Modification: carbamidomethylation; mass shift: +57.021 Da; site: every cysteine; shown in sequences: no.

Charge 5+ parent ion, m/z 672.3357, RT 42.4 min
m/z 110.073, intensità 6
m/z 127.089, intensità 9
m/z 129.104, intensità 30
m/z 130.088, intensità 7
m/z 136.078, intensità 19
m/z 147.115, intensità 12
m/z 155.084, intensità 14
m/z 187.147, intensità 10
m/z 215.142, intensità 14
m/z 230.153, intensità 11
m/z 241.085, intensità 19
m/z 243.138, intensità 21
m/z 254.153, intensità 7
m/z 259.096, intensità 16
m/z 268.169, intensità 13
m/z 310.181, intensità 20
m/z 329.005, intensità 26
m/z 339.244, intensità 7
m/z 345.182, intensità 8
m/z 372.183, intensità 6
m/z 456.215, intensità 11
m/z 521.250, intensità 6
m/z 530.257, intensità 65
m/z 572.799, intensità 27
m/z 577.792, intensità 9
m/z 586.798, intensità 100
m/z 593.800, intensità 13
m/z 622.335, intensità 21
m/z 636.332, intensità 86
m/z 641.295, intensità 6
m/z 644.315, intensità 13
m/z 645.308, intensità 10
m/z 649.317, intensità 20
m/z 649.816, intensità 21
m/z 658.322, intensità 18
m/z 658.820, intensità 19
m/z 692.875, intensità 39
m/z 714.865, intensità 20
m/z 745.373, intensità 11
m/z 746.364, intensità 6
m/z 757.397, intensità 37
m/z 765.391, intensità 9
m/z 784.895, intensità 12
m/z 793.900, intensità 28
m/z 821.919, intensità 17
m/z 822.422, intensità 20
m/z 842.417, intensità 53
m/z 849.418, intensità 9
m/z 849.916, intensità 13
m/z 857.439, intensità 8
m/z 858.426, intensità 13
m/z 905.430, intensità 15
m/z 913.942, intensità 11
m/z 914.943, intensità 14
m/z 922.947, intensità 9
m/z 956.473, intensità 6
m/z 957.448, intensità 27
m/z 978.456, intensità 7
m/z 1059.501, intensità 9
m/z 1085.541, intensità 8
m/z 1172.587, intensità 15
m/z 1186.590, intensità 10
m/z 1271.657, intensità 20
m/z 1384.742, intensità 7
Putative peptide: GPIVHTDHSDLVLEEEGTLETKDPTNGYYK
Confidence in the match: 90%
Modifications: none
Chemical formula: C147H225N37O53
Mass error: +11.1 ppm
Intensity explained: 87%
Cleavages seen: 20 of 29
Residues the ladder does not order: G1-P2, V4-H8, S9-D10, P24-T25, N26-Y28
Peaks accounted for:
y1 147.12
y2 310.18
y5 644.32
y7 842.42
y8 957.45
y9 1085.54
y10 1186.59
y10^2 593.80
y11^2 658.32
y12^2 714.87
y13^2 765.39
y14^2 793.90
y15^2 858.43
y16^2 922.95
b2 155.08
b3 268.17
b8 857.44
b10 1059.50
b10^2 530.26
b11 1172.59
b11^2 586.80
b12 1271.66
b12^2 636.33
b13 1384.74
b13^2 692.88
b14^2 757.40
b15^2 821.92
y1-18 129.10
y1-17 130.09
y3-17 456.22
y11-18^2 649.32
y14-18^2 784.90
y15-18^2 849.42
y15-17^2 849.92
y16-18^2 913.94
y17-18^2 978.46
b10-18^2 521.25
b11-18^2 577.79
b18-18^2 956.47
a2 127.09
internal TL-28 187.15
internal TL 215.14
internal TK 230.15
internal EE-18 241.09
internal LE 243.14
internal EE 259.10
internal TKD 345.18
internal LEE 372.18
imm(H) 110.07
imm(Y) 136.08
y11-18^2 iso1 649.82
y11^2 iso1 658.82
b15^2 iso1 822.42

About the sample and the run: The sample under study is from Homo sapiens. Method used for fragmentation: HCD.